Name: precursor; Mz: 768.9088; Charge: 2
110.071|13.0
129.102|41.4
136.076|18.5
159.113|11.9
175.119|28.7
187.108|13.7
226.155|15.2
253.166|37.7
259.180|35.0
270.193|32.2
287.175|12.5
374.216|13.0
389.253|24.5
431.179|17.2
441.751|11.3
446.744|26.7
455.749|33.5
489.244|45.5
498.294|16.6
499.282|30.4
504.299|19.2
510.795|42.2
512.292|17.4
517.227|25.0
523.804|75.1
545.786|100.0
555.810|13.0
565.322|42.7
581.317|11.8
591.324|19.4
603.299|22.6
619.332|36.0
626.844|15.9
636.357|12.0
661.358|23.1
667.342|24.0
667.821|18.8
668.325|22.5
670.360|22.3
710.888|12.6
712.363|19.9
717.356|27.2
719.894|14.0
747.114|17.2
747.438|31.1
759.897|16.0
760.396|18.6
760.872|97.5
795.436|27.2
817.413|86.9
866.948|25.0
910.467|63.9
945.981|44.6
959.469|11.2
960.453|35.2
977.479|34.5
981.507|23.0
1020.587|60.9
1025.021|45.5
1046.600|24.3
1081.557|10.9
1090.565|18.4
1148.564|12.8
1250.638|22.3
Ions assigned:
| m/z | ion |
|---|---|
| 175.12 | y1 +R |
| 389.25 | y3 +LT |
| 667.34 | y5 +YD |
| 795.44 | y6 +K |
| 1020.59 | y8 +PK |
| 510.80 | y8^2 |
| 1250.64 | y10 +DD |
| 287.18 | b2 +[Delta:H(2)C(2)]-LF |
| 517.23 | b4 +DD |
| 1148.56 | b9 |
| 259.18 | a2 |
| 759.90 | parent-H2O^2 |
| 760.40 | parent-NH3^2 |
| 136.08 | imm Y |
Leading candidate: [Delta:H(2)C(2)]-LFDDPKKYDLTR
Match probability: 25%
Alternative assignments: something else 75%
Precursor neutral mass: 1535.803 Da

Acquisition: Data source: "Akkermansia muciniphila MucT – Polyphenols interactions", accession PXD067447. The sample was taken from Akkermansia muciniphila ATCC BAA-835. Experimental condition: strain: MucT (ATCC BAA-835); material: cells; medium: basal medium; treatment: vehicle control; time: 21 h. Enzyme used for proteolysis: trypsin. Setup: Orbitrap Exploris 480, HCD.